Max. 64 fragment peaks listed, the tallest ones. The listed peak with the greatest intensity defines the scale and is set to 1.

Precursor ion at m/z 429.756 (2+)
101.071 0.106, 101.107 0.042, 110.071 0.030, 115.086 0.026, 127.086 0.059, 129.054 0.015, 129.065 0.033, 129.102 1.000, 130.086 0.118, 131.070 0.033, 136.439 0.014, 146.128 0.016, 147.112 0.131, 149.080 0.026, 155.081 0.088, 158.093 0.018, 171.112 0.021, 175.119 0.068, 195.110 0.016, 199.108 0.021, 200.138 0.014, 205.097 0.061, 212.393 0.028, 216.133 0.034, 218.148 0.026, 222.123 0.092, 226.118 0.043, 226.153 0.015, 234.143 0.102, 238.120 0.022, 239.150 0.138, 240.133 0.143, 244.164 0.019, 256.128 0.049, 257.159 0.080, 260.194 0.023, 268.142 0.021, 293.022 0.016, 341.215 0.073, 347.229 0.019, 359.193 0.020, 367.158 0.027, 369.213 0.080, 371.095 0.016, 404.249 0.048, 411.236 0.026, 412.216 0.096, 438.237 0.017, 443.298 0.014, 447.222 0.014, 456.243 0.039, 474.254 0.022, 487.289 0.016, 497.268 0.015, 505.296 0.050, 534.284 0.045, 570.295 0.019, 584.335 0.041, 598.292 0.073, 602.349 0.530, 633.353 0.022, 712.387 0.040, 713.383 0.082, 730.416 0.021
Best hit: KQPTGLSK [0.99]
Formula: C37H67N11O12; Bonds covered: 6 of 7; Source protein: Multiple myeloma tumor-associated protein 2 (MMTAG2, Q9BU76); Protein positions: 89-96; Order taken from the database: K1-Q2
Peak labels: 129.102 [y1-H2O+], 602.349 [y6+], 240.133 [b2-NH3+], 239.150 [b2-H2O+], 147.112 [y1+], 130.086 [y1-NH3+], 101.071 [imm Q], 234.143 [y2+], 713.383 [y7-NH3+], 257.159 [b2+], 369.213 [internal PTGL], 505.296 [y5+], 256.128 [internal PTG], 404.249 [y4+], 101.107 [a1+], 584.335 [y6-H2O+], 456.243 [internal PTGLS], 216.133 [y2-H2O+], 238.120 [internal PTG-H2O], 359.193 [internal TGLS], 347.229 [y3+], 438.237 [b4-NH3+], 487.289 [y5-H2O+]

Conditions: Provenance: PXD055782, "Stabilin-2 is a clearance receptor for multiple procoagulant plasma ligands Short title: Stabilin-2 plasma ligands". Taxon: Homo sapiens. The protein sample was treated with trypsin for digestion. The instrument was Q Exactive, and the fragmentation method was HCD.